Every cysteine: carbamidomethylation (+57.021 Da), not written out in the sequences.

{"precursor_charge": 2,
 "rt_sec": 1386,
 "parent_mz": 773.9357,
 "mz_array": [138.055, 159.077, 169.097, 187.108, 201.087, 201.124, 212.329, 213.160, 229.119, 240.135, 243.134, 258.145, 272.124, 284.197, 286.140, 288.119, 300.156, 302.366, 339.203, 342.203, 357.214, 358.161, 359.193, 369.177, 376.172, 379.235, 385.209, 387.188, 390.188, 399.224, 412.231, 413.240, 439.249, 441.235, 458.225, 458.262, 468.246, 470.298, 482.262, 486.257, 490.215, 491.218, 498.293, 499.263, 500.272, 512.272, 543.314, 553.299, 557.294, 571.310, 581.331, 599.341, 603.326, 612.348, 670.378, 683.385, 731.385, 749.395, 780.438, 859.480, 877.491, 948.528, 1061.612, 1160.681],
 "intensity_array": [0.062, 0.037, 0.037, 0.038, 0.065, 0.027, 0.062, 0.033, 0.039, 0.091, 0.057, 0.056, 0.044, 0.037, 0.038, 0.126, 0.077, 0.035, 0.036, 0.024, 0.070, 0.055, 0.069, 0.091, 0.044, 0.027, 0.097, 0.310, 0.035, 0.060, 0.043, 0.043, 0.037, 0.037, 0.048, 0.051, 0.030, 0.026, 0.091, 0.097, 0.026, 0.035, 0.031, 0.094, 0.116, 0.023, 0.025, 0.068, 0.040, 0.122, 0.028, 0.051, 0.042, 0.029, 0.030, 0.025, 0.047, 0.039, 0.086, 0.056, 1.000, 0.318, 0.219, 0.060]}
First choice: VSAEVLAPPAISHQK (0.60); VSAEVLAPPALSHQK (0.35)
The I/L forms fit the peaks equally well.
Fragment matches, assuming the first:
mz,ion
159.077,int. SA
169.097,b2-H2O
187.108,b2
201.087,int. AE
201.124,int. IS
213.160,int. VL
229.119,int. EV
240.135,b3-H2O
258.145,b3
284.197,int. VLA
288.119,int. SAE
300.156,int. AEV
342.203,int. EVL
359.193,a4
369.177,b4-H2O
379.235,int. LAPP
387.188,b4
412.231,y3
413.240,int. AEVL
439.249,y8++
458.262,a5
468.246,b5-H2O
486.257,b5
499.263,y4
581.331,b6-H2O
599.341,b6
603.326,int. PPAISH
612.348,y5
670.378,b7
683.385,y6
780.438,y7
859.480,y8-H2O
877.491,y8
948.528,y9
1061.612,y10
1160.681,y11

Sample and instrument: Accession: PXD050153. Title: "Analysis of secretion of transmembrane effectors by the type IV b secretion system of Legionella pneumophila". The material is from Legionella pneumophila. Cleavage enzyme: trypsin. Which instrument and fragmentation? Q Exactive and HCD.